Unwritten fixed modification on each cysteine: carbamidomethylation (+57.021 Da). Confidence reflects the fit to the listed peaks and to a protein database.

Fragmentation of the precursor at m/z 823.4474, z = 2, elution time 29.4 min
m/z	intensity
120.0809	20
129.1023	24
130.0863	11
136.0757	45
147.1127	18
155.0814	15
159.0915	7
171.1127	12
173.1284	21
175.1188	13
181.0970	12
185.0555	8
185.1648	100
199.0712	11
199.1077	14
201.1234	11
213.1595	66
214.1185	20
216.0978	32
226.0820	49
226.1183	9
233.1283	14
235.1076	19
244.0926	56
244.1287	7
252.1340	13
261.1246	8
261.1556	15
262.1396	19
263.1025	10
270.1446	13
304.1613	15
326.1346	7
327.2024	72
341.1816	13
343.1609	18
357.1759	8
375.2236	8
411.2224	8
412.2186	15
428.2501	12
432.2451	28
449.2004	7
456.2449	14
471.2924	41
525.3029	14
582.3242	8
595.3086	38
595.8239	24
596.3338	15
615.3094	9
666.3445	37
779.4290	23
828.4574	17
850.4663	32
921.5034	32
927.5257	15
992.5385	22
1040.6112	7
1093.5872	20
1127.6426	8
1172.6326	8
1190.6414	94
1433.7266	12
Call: unassigned

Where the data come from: Digestion was done with trypsin. Fragment spectra were generated by HCD and measured on Q Exactive.